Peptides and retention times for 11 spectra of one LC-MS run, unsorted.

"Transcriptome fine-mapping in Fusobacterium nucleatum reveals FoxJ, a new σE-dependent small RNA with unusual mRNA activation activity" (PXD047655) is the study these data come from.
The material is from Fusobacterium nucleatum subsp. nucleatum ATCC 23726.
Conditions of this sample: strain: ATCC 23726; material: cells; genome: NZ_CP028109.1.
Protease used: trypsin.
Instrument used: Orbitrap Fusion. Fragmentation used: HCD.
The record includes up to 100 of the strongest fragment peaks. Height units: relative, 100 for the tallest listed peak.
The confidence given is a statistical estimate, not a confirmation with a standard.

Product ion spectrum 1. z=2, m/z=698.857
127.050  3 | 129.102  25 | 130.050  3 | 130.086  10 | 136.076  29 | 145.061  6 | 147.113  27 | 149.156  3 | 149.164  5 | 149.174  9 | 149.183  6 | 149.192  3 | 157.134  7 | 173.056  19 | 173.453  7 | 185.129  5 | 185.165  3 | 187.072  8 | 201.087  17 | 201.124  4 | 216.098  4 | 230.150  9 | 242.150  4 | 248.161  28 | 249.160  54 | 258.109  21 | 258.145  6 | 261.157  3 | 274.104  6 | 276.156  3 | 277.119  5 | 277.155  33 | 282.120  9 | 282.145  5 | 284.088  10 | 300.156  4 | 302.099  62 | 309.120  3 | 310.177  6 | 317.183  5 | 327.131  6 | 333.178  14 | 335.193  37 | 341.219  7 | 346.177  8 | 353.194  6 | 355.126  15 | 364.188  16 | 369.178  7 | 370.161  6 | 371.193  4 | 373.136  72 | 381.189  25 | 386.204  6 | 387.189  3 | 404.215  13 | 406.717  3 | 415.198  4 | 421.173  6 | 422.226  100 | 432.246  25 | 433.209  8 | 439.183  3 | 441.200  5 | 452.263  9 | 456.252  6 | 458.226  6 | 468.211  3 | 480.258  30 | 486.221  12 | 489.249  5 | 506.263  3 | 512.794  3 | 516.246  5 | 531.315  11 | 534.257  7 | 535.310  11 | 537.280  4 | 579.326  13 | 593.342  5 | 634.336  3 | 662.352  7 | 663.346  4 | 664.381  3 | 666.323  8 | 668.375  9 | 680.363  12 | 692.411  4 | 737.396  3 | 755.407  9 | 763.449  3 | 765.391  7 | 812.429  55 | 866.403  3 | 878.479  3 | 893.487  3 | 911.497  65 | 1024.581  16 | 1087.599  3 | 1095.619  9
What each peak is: y1 at 147.11 | y2 at 276.16 | y3 at 333.18 | y4 at 432.25 | y5 at 531.32 | y6 at 668.38 | y7 at 755.41 | y8 at 812.43 | y8^2+ at 406.72 | y9 at 911.50 | y9^2+ at 456.25 | y10 at 1024.58 | y10^2+ at 512.79 | y11 at 1095.62 | b2 at 173.06 | b3 at 302.10 | b4 at 373.14 | b5 at 486.22 | b9 at 866.40 | y1-H2O at 129.10 | y1-NH3 at 130.09 | y2-H2O at 258.15 | y7-H2O at 737.40 | y9-H2O at 893.49 | b3-H2O at 284.09 | b4-H2O at 355.13 | b5-H2O at 468.21 | a2 at 145.06 | a3 at 274.10 | a5 at 458.23 | internal GEA at 258.11 | internal GSH at 282.12 | internal AIVG at 341.22 | internal GEAI at 371.19 | internal VGSH at 381.19
Interpretation: DGEAIVGSHVVGEK
How sure: 0.99
Other possibilities: none in contention
Retention time: 52.8 min

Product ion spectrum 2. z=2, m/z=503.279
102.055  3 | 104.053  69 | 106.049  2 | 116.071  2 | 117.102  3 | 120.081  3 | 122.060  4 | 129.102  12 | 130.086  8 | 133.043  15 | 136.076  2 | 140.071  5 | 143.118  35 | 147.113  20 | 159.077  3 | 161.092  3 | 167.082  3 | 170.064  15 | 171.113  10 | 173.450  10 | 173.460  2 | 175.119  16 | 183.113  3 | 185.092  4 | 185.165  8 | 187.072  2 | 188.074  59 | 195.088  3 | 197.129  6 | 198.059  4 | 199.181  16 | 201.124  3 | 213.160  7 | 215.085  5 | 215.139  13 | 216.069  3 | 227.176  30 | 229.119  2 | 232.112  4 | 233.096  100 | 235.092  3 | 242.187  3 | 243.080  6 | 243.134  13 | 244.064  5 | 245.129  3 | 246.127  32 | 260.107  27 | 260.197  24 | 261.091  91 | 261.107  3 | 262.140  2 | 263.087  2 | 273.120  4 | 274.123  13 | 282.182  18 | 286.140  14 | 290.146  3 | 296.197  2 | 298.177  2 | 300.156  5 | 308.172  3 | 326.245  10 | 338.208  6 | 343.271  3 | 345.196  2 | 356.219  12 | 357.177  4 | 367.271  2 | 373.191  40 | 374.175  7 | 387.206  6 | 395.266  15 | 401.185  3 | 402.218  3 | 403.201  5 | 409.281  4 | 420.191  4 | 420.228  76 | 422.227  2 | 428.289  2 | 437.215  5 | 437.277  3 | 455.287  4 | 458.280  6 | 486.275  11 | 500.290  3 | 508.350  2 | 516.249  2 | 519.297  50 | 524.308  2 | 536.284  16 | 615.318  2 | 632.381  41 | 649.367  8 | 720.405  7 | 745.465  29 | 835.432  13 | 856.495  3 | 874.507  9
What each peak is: y1 at 147.11 | y2 at 260.20 | y3 at 420.23 | y4 at 519.30 | y5 at 632.38 | y6 at 745.47 | y7 at 874.51 | b2 at 261.09 | b3 at 374.18 | y1-H2O at 129.10 | y1-NH3 at 130.09 | y2-H2O at 242.19 | y3-H2O at 402.22 | y3-NH3 at 403.20 | y7-H2O at 856.50 | b2-H2O at 243.08 | a2 at 233.10 | internal LV-CO at 185.17 | internal IL-CO at 199.18 | internal LV at 213.16 | internal EI-CO at 215.14 | internal IL at 227.18 | internal VC[+57.0215]-CO at 232.11 | internal EI at 243.13 | internal C[+57.0215]I-CO at 246.13 | internal VC[+57.0215] at 260.11 | internal C[+57.0215]I at 274.12 | internal ILV at 326.25 | internal EIL-H2O at 338.21 | internal EIL at 356.22 | internal LVC[+57.0215] at 373.19 | internal EILV at 455.29 | internal ILVC[+57.0215] at 486.28 | E immonium at 102.06 | M immonium at 104.05 | C(cam) immonium at 133.04
Interpretation: MEILVC[+57.0215]IK
How sure: 0.99
Other possibilities: none in contention
Retention time: 87.5 min

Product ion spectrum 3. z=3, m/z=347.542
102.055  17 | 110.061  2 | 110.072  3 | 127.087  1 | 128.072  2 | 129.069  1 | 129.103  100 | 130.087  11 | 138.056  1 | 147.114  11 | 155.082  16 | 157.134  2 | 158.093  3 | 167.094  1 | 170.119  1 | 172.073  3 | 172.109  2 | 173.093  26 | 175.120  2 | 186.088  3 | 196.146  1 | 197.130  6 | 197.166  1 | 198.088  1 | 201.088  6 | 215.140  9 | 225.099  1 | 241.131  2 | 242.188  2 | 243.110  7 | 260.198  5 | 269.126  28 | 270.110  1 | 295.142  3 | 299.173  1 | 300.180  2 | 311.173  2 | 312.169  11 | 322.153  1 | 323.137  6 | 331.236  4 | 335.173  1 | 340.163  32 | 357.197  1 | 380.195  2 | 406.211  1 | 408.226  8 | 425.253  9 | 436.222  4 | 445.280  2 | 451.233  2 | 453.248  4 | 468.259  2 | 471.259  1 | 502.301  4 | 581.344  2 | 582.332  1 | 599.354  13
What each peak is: y1 at 147.11 | y2 at 260.20 | y3 at 331.24 | y4 at 445.28 | y5 at 502.30 | y6 at 599.35 | y6^2+ at 300.18 | b2 at 201.09 | y1-H2O at 129.10 | y1-NH3 at 130.09 | y2-H2O at 242.19 | y6-NH3 at 582.33 | a2 at 173.09 | internal GNA at 243.11 | internal PGN at 269.13 | internal NAL at 299.17 | internal PGNA at 340.16 | internal PGNAL at 453.25 | E immonium at 102.06
Interpretation: AEIKPGNALK
How sure: 0.99
Other possibilities: none in contention
Retention time: 39.5 min

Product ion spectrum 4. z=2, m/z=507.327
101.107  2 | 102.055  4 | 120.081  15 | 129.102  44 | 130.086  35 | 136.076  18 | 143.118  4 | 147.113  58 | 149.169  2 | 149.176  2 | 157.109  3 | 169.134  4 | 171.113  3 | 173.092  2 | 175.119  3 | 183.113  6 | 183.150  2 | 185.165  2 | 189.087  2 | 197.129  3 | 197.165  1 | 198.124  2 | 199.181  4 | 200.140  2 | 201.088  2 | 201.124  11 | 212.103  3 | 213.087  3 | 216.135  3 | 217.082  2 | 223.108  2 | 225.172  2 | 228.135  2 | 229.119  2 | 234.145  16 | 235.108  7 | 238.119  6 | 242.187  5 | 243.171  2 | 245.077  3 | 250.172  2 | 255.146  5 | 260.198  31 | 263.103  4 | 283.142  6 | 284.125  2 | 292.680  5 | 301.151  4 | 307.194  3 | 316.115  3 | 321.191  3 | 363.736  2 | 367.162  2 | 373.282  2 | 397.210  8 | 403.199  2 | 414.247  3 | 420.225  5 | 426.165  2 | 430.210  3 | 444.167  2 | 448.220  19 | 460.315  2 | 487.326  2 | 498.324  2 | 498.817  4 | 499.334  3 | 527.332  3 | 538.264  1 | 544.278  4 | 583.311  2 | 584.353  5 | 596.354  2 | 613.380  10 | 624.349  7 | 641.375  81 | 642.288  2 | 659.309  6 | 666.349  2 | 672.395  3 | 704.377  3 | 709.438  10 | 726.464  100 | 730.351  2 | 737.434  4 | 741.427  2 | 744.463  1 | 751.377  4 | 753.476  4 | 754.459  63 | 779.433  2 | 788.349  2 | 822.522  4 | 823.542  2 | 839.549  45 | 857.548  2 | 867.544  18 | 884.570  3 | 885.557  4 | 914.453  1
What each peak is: y1 at 147.11 | y2 at 260.20 | y3 at 373.28 | y5 at 487.33 | y8 at 744.46 | y9 at 857.55 | b4 at 414.25 | b5 at 527.33 | b6 at 584.35 | b6^2+ at 292.68 | b7 at 641.38 | b7^2+ at 321.19 | b8 at 754.46 | b9 at 867.54 | y1-H2O at 129.10 | y1-NH3 at 130.09 | y2-H2O at 242.19 | y2-NH3 at 243.17 | b7-NH3 at 624.35 | b8-NH3 at 737.43 | a5 at 499.33 | a7 at 613.38 | a8 at 726.46 | a9 at 839.55 | precursor-H2O^2+ at 498.32 | precursor-NH3^2+ at 498.82 | internal LG-CO at 143.12 | internal LG at 171.11 | internal SL-H2O at 183.11 | internal SL at 201.12 | internal LGG at 228.14 | K immonium at 101.11
Interpretation: RLGSLGGILK
How sure: 0.99
Other possibilities: none in contention
Retention time: 69.8 min

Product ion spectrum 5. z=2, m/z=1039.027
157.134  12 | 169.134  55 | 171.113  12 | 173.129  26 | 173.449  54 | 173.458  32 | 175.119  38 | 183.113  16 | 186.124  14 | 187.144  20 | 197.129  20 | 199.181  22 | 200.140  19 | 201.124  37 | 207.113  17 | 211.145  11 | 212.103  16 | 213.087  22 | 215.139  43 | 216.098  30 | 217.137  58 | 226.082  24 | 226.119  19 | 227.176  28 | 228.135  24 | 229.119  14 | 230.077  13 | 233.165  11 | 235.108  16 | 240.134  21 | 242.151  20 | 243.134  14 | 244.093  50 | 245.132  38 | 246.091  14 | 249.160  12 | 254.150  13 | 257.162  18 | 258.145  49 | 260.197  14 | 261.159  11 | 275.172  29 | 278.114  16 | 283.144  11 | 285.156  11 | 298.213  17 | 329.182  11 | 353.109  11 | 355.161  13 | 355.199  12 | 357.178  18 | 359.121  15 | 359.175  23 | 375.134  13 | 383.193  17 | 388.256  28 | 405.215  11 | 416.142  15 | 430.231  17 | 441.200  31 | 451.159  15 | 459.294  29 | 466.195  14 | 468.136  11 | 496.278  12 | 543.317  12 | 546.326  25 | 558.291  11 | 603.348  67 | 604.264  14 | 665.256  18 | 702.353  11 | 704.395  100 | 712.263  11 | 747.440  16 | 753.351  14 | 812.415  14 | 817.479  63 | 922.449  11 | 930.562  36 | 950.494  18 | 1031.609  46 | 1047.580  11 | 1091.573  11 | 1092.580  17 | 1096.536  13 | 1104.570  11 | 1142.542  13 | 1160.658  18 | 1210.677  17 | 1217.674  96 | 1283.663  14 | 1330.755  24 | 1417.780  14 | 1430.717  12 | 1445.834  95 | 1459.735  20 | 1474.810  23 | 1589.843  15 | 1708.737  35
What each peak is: y2 at 275.17 | y3 at 388.26 | y4 at 459.29 | y5 at 546.33 | y6 at 603.35 | y7 at 704.40 | y8 at 817.48 | y9 at 930.56 | y10 at 1031.61 | y11 at 1160.66 | y12 at 1217.67 | y13 at 1330.76 | y14 at 1417.78 | y15 at 1474.81 | y16 at 1589.84 | b2 at 245.13 | b3 at 359.18 | y2-H2O at 257.16 | y2-NH3 at 258.15 | a2 at 217.14 | internal GSA at 216.10 | internal GSAL at 329.18 | internal NED at 359.12 | internal MNE at 375.13 | internal NEDG at 416.14
Interpretation: LMNEDGSLGETLLTGSALQK
How sure: 0.99
Other possibilities: none in contention
Retention time: 98.5 min

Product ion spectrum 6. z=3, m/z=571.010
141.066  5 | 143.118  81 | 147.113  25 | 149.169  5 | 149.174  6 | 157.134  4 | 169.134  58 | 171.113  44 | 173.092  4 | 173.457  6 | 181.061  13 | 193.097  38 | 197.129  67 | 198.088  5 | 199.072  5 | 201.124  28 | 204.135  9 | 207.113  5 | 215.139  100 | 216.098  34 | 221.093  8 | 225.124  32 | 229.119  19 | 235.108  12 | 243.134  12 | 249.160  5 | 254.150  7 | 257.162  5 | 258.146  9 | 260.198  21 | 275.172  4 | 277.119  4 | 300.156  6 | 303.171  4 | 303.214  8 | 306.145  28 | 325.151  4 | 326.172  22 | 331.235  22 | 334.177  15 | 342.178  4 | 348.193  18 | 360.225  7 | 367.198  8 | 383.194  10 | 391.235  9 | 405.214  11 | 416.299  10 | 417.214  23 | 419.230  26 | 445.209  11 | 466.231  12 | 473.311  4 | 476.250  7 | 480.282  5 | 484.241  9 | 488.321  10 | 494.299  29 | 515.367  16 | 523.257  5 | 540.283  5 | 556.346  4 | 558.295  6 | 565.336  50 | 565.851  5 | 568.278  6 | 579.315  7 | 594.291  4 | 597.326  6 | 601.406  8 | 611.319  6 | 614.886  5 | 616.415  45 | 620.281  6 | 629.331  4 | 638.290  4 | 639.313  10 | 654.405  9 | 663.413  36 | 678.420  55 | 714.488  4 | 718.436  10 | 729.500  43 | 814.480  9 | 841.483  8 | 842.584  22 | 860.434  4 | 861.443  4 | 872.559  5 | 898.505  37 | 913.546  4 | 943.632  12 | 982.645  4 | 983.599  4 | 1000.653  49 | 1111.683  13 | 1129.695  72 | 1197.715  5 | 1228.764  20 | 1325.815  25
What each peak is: y1 at 147.11 | y2 at 303.21 | y3 at 416.30 | y4 at 515.37 | y5 at 616.42 | y6 at 729.50 | y7 at 842.58 | y8 at 943.63 | y9 at 1000.65 | y10 at 1129.70 | y11 at 1228.76 | y11^2+ at 614.89 | y12 at 1325.82 | y12^2+ at 663.41 | b2 at 171.11 | b3 at 258.15 | y9-H2O at 982.65 | y10-H2O at 1111.68 | y10-H2O^2+ at 556.35 | y12-H2O^2+ at 654.41 | y13-H2O^2+ at 718.44 | b5-NH3 at 466.23 | a2 at 143.12 | precursor-NH3^3+ at 565.34 | internal PVE at 326.17 | internal PVEG at 383.19 | internal PVEGT at 484.24 | internal PVEGTI at 597.33
Interpretation: AVSQPVEGTILTVIRK
How sure: 0.99
Other possibilities: none in contention
Retention time: 92.2 min

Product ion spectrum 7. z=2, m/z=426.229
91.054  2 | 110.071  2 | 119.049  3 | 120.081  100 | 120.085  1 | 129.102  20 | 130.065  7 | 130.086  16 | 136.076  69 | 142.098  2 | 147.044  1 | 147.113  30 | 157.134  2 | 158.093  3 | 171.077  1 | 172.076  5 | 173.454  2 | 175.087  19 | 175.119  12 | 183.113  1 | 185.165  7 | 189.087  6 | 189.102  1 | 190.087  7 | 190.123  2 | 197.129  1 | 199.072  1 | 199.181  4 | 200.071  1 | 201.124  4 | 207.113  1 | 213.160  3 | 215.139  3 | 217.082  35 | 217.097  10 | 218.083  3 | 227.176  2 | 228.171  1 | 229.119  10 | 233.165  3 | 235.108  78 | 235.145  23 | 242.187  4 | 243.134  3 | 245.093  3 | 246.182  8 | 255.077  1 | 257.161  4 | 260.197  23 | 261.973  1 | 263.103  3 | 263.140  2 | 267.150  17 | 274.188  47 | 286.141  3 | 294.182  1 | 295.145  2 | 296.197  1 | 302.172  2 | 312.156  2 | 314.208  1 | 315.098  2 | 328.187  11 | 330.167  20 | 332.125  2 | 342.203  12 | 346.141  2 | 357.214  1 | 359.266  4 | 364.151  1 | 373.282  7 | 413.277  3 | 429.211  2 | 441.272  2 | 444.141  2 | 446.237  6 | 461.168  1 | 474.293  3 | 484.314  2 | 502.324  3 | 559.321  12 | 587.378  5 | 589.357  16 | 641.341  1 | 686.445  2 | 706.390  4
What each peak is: y1 at 147.11 | y2 at 260.20 | y3 at 373.28 | y4 at 502.32 | y5 at 589.36 | b2 at 263.10 | y1-H2O at 129.10 | y1-NH3 at 130.09 | y2-H2O at 242.19 | y4-H2O at 484.31 | b2-H2O at 245.09 | b3-H2O at 332.13 | b4-H2O at 461.17 | a2 at 235.11 | internal SEI-H2O at 312.16 | internal SEI at 330.17 | internal FSE-H2O at 346.14 | internal FSE at 364.15 | F immonium at 120.08
Interpretation: DFSEILK
How sure: 0.95
Other possibilities: none in contention
Retention time: 80.9 min

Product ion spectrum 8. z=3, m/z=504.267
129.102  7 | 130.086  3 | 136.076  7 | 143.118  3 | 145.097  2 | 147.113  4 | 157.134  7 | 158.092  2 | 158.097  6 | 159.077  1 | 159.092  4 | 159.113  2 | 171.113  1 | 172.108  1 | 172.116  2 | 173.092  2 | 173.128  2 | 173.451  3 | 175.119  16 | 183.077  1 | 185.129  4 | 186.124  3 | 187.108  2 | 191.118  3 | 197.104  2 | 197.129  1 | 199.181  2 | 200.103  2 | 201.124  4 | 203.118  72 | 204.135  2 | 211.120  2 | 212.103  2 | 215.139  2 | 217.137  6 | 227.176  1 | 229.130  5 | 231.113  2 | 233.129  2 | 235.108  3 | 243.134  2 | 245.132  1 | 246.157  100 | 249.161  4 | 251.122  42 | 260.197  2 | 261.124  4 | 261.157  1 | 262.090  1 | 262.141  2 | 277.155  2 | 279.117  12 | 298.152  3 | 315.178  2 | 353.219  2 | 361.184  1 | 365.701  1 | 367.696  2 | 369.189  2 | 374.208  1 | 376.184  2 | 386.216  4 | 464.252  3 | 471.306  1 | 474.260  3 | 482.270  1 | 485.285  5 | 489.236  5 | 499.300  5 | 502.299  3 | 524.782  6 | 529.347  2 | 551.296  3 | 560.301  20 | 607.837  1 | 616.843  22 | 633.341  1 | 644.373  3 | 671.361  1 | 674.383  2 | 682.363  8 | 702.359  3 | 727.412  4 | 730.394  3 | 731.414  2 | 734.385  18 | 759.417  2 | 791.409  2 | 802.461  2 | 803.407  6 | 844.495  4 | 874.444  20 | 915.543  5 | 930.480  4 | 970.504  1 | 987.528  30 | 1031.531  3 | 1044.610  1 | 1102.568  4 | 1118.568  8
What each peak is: y1 at 175.12 | y2 at 246.16 | y3 at 361.18 | y6 at 734.39 | y6^2+ at 367.70 | y9^2+ at 524.78 | y10^2+ at 560.30 | y11^2+ at 616.84 | y12^2+ at 682.36 | b2 at 279.12 | y1-NH3 at 158.09 | y2-NH3 at 229.13 | y8-NH3 at 930.48 | y9-NH3 at 1031.53 | y10-NH3 at 1102.57 | y10-H2O^2+ at 551.30 | y11-H2O^2+ at 607.84 | a2 at 251.12 | internal AT-CO at 145.10 | internal IA-CO at 157.13 | internal TG at 159.08 | internal AT at 173.09 | internal IA at 185.13 | internal MI-CO at 217.14 | internal PY-CO at 233.13 | internal MI at 245.13 | internal YL-CO at 249.16 | internal PY at 261.12 | internal YL at 277.16 | internal TGR at 315.18 | internal PYL at 374.21 | internal ATGR at 386.22 | internal PYLD at 489.24 | Y immonium at 136.08
Interpretation: FMIATGRPYLDAR
How sure: 0.99
Other possibilities: none in contention
Retention time: 76.9 min

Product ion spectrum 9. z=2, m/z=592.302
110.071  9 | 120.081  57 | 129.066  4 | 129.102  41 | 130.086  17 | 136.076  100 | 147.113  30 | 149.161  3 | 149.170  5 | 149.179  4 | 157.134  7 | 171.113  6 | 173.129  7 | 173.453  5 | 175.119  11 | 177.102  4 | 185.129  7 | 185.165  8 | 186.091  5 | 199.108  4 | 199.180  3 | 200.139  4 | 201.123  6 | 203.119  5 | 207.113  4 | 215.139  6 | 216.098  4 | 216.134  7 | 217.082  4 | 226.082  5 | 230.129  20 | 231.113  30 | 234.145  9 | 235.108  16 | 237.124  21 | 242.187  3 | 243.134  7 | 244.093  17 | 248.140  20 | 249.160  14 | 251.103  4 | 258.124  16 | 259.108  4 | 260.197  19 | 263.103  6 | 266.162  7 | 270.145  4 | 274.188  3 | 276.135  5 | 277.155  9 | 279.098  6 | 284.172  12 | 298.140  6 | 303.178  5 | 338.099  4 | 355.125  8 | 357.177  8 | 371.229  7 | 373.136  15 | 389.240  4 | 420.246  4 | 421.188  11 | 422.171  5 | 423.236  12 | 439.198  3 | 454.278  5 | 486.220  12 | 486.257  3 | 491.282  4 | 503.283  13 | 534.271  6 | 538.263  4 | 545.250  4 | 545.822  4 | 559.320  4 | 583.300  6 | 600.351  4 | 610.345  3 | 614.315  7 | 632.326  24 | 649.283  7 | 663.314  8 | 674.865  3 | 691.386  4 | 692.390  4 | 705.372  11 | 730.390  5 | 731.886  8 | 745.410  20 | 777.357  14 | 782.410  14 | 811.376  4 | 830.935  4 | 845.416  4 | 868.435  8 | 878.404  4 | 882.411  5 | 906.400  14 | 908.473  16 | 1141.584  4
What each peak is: y1 at 147.11 | y2 at 260.20 | y3 at 389.24 | y4 at 503.28 | y5 at 632.33 | y6 at 745.41 | y7 at 908.47 | b2 at 276.14 | b3 at 439.20 | y1-H2O at 129.10 | y1-NH3 at 130.09 | y2-H2O at 242.19 | y3-H2O at 371.23 | y4-NH3 at 486.26 | y5-H2O at 614.32 | b2-H2O at 258.12 | b2-NH3 at 259.11 | b3-H2O at 421.19 | b3-NH3 at 422.17 | b4-H2O at 534.27 | b5-H2O at 663.31 | b6-H2O at 777.36 | b7-H2O at 906.40 | a2 at 248.14 | precursor-H2O^2+ at 583.30 | internal LE-CO at 215.14 | internal EN-CO at 216.10 | internal EN-H2O at 226.08 | internal LE at 243.13 | internal EN at 244.09 | internal YL-CO at 249.16 | internal YL at 277.16 | internal ENE-H2O at 355.13 | internal LEN at 357.18 | internal ENE at 373.14 | internal LENE at 486.22 | F immonium at 120.08 | Y immonium at 136.08
Interpretation: QFYLENEIK
How sure: 0.99
Other possibilities: none in contention
Probably mixed in: TYGFRGEALSSIASVSK (3+, m/z 591.64): y2 at 234.15 | y4 at 420.25 | y5 at 491.28 | b7 at 811.38 | b8 at 882.41
Retention time: 79.2 min

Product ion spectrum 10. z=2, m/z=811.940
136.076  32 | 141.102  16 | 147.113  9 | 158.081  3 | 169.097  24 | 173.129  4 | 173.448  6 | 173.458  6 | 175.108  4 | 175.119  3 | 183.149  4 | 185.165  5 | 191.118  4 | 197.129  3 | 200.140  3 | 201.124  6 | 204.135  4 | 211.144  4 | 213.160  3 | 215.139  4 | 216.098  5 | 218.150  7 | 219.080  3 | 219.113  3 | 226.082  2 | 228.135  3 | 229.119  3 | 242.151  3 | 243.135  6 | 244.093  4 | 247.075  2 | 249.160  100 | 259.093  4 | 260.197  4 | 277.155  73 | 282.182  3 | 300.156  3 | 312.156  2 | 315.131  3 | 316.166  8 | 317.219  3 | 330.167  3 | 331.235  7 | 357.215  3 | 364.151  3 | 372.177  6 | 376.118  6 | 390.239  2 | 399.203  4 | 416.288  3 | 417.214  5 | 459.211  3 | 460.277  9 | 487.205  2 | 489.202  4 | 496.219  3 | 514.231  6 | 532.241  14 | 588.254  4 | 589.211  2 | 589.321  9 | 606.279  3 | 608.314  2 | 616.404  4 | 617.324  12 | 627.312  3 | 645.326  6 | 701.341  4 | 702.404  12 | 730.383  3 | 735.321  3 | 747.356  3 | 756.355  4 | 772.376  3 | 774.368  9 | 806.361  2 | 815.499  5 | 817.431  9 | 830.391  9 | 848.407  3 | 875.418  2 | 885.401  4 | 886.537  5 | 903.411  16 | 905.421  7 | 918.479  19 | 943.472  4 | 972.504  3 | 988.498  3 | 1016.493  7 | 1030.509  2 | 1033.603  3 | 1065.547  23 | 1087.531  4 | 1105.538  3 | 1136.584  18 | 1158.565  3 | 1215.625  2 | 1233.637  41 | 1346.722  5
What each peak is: y1 at 147.11 | y2 at 218.15 | y3 at 331.24 | y4 at 460.28 | y5 at 589.32 | y6 at 702.40 | y7 at 817.43 | y8 at 918.48 | y9 at 1065.55 | y10 at 1136.58 | y11 at 1233.64 | y11^2+ at 617.32 | y12 at 1346.72 | b2 at 277.16 | b3 at 390.24 | y2-H2O at 200.14 | y2-NH3 at 201.12 | y11-H2O at 1215.63 | y11-H2O^2+ at 608.31 | a2 at 249.16 | internal PA-CO at 141.10 | internal PA at 169.10 | internal LP-CO at 183.15 | internal AF-CO at 191.12 | internal LP at 211.14 | internal LE-CO at 215.14 | internal AF at 219.11 | internal DL at 229.12 | internal LE at 243.14 | internal EE at 259.09 | internal LPA at 282.18 | internal TDL-H2O at 312.16 | internal PAF at 316.17 | internal TDL at 330.17 | internal FTD at 364.15 | internal LEE at 372.18 | internal PAFT at 417.21 | internal TDLE at 459.21 | internal DLEE at 487.21 | internal PAFTD at 532.24 | internal PAFTDL at 645.33 | Y immonium at 136.08
Interpretation: IYLPAFTDLEELAK
How sure: 0.99
Other possibilities: none in contention
Retention time: 128.9 min

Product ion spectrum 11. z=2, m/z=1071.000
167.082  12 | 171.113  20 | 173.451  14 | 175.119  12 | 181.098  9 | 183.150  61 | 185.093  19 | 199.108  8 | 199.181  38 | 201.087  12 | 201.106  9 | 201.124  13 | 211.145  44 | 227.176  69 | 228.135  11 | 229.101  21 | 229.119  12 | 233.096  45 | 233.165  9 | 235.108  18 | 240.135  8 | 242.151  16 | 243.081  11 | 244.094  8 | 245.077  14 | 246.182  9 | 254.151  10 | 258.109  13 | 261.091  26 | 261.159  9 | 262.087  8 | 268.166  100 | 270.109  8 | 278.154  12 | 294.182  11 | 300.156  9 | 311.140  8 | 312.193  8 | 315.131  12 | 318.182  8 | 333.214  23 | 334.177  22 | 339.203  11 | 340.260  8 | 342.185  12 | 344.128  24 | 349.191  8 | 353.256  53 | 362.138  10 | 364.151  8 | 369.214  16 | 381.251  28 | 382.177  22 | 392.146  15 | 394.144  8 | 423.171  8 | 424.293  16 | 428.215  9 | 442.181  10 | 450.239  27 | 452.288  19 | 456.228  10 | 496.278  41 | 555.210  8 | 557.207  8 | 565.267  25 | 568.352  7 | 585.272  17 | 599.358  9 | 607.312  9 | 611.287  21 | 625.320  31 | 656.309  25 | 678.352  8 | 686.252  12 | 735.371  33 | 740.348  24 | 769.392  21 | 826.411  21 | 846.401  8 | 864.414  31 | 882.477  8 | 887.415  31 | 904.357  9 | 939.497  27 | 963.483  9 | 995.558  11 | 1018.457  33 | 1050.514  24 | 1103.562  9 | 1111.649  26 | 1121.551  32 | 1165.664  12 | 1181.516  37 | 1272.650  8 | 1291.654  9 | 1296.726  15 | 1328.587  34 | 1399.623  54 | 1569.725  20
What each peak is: y2 at 246.18 | y3 at 333.21 | y4 at 496.28 | y5 at 625.32 | y6 at 740.35 | y7 at 887.42 | y8 at 1018.46 | y9 at 1181.52 | y10 at 1328.59 | y11 at 1399.62 | y13 at 1569.73 | b2 at 261.09 | b3 at 362.14 | y5-H2O at 607.31 | b2-H2O at 243.08 | b3-H2O at 344.13 | b6-H2O at 611.29 | a2 at 233.10 | internal GIA at 242.15 | internal PLG at 268.17 | internal TPL-H2O at 294.18 | internal TPL at 312.19 | internal TPLG at 369.21 | internal PLGI at 381.25 | internal AFY at 382.18 | internal FDE at 392.15 | internal MFD at 394.14 | internal FYM at 442.18 | internal PLGIA at 452.29 | internal FDEY at 555.21 | internal YMFD at 557.21 | internal PLGIAF at 599.36
Interpretation: EMTPLGIAFYMFDEYSVK
How sure: 0.99
Other possibilities: none in contention
Retention time: 133.3 min